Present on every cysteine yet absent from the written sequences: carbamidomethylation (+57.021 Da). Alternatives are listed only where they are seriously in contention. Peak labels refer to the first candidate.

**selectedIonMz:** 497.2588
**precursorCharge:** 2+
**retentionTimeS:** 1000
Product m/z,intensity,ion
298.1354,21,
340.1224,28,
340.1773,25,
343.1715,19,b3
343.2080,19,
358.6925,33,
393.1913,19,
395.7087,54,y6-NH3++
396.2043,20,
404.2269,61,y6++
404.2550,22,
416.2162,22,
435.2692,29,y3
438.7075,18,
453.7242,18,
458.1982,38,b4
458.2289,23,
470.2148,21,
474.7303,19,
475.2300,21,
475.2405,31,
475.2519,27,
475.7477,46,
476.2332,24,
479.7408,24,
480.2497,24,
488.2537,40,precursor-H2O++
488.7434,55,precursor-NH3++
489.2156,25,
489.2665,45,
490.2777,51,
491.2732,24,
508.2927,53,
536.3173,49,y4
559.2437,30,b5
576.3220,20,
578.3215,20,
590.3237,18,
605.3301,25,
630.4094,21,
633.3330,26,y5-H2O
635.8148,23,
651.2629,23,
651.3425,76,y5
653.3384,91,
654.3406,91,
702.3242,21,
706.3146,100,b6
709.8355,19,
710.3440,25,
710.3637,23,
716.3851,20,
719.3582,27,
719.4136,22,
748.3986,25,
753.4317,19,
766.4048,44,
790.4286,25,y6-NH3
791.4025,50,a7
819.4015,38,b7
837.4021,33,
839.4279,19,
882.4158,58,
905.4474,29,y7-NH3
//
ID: ADRDTFLR, almost certain
Mods: none
Mass error: -0.9 ppm
Matched intensity: 34%
Backbone bonds with an ion: 6 of 7
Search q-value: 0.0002

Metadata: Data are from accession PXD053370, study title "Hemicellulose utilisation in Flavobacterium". The biological source of the sample is Flavobacterium sp. F52. The sample: material: whole cells; medium: minimal A medium with glucose. Proteins were digested with trypsin. Instrument | Orbitrap Fusion.